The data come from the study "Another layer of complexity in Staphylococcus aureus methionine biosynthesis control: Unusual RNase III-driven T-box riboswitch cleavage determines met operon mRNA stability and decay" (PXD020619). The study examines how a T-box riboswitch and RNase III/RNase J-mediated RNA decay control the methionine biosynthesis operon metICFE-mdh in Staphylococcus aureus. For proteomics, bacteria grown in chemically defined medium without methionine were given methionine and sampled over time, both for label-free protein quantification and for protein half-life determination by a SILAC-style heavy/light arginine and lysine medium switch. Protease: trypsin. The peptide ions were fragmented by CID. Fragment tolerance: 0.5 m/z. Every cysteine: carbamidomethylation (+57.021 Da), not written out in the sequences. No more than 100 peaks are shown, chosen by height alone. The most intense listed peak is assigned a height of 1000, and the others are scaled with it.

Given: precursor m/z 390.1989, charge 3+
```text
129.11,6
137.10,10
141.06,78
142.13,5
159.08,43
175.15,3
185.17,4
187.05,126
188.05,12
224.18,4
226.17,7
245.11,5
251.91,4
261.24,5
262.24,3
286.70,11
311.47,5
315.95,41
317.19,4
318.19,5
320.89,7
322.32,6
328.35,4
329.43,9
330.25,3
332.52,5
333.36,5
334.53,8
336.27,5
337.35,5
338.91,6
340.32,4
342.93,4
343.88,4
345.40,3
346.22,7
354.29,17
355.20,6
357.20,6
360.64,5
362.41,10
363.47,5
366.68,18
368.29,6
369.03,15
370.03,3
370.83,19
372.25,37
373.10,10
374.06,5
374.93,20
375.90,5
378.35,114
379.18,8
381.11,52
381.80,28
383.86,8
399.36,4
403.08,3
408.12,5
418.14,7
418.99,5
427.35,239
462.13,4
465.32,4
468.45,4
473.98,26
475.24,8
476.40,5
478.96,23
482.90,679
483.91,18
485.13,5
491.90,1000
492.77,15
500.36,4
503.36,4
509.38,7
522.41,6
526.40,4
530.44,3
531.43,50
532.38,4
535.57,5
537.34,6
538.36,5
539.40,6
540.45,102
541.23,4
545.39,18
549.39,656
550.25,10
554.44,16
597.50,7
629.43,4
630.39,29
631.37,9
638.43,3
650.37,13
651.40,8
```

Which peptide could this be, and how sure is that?
ADESK[Label:13C(6)15N(2)]FEQAK[Label:13C(6)15N(2)]
Estimated probability: 0.99

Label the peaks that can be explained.
491.90: y8++
482.90: y8-H2O++ or y4
549.39: y9++
427.35: y7++
187.05: b2
540.45: y9-H2O++
159.08: a2
630.39: y5
631.37: y5 isotope

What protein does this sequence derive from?
UPF0337 protein SAV0840 (SAV0840, Q99VG5), residues 2 to 11.

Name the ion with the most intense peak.
The signal at m/z 491.90 is annotated y8++: the last 8 residues (ESKFEQAK), charge 2+.